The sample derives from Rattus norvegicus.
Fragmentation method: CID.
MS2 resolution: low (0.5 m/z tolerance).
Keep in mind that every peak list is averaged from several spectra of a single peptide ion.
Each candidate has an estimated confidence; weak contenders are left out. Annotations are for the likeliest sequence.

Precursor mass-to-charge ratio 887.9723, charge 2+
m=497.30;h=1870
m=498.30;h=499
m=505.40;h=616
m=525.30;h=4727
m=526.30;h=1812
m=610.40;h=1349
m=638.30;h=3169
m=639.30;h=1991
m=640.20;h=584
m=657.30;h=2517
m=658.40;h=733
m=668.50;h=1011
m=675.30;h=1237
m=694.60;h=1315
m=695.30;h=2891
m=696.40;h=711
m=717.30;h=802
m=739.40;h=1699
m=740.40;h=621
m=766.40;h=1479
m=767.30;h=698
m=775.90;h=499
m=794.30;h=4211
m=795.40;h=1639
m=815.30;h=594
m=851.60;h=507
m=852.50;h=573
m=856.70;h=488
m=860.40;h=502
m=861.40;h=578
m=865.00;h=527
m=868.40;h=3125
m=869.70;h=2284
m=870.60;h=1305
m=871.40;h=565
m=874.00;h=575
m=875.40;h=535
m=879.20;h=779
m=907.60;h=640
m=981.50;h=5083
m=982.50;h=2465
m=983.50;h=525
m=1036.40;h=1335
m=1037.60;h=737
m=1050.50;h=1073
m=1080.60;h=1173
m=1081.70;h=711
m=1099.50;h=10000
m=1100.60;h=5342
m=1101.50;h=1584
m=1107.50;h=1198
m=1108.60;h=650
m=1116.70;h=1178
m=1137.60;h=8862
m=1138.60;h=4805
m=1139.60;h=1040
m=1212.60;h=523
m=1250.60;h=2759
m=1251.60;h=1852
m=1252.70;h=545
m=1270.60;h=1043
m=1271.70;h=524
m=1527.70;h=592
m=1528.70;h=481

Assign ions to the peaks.
505.40 [y5]; 668.50 [y6 +Y]; 739.40 [y7 +A]; 868.40 [y8 +E]; 981.50 [y9 +I]; 1080.60 [y10 +V]; 1137.60 [y11 +G]; 1250.60 [y12 +L]; 694.60 [y13^2+ +H]; 775.90 [y14^2+ +Y]; 525.30 [b4]; 638.30 [b5 +L]; 695.30 [b6 +G]; 794.30 [b7 +V]; 907.60 [b8 +I]; 1036.40 [b9 +E]; 1107.50 [b10 +A]; 1270.60 [b11 +Y]; 1527.70 [b14 +SGL]; 497.30 [a4]; 610.40 [a5]; 766.40 [a7]; 526.30 [b4 M+1]; 696.40 [b6 M+1]; 740.40 [y7 M+1]; 795.40 [b7 M+1]; 982.50 [y9 M+1]; 1037.60 [b9 M+1]; 1081.70 [y10 M+1]; 1108.60 [b10 M+1]; 1138.60 [y11 M+1]; 1251.60 [y12 M+1]; 1271.70 [b11 M+1]; 1528.70 [b14 M+1]

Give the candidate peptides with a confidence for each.
Q[Gln->pyro-Glu]LYHLGVIEAYSGLTK
Conf.: very high
Alternative assignments: none close